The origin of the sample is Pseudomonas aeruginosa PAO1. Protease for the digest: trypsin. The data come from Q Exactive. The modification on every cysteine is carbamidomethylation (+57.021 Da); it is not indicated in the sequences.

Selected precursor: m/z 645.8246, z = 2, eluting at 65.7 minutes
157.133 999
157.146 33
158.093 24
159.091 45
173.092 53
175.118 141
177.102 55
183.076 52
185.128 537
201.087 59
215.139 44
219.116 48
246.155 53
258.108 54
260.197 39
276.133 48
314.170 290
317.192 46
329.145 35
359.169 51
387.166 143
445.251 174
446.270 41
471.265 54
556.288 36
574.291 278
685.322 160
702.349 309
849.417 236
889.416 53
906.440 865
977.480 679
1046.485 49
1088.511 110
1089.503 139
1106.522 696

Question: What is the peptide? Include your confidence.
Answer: {"AIEAGFQEQAAR": 0.99}

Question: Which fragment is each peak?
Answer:
mz,ion
157.133,a2
158.093,y1-NH3
173.092,int. EA-CO
175.118,y1
183.076,int. EA-H2O
185.128,b2
201.087,int. EA
246.155,y2
258.108,int. QE
276.133,int. FQ
314.170,b3
317.192,y3
329.145,int. EQA
445.251,y4
556.288,y5-H2O
574.291,y5
685.322,y6-NH3
702.349,y6
849.417,y7
889.416,y8-NH3
906.440,y8
977.480,y9
1088.511,y10-H2O
1089.503,y10-NH3
1106.522,y10

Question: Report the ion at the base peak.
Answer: That's a2 at m/z 157.133, in other words the first 2 residues (AI), charge 1+, minus CO.

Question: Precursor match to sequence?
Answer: The error is -1.4 ppm, given a calculated m/z of 645.8255.